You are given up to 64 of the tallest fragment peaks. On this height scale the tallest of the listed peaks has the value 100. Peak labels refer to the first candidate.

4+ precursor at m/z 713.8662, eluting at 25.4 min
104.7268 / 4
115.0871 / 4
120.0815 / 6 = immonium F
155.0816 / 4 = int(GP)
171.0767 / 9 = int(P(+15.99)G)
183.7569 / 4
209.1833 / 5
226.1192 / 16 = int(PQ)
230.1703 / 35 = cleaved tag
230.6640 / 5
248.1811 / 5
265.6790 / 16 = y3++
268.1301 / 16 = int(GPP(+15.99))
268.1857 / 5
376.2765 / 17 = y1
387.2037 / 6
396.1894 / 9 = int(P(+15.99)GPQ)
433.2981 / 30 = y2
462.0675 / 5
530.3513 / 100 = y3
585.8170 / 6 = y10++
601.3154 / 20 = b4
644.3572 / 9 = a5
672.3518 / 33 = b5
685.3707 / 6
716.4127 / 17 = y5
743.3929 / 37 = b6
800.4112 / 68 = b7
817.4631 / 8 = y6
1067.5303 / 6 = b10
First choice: (+229.16)-GEQGAAGPP(+15.99)GFQGLP(+15.99)GPQGATGEPGK(+229.16)
Confidence: 0.35
Observed mass: 2851.436 Da

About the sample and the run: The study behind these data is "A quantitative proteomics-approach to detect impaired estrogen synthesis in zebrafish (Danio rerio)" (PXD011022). The sample under study is from Danio rerio. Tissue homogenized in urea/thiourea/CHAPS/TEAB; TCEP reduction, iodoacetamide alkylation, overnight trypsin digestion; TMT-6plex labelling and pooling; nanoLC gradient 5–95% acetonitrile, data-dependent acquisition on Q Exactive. Recorded for this sample: material: testis; time: 21 days exposure. The proteins had been digested by trypsin. The instrument used was Q Exactive.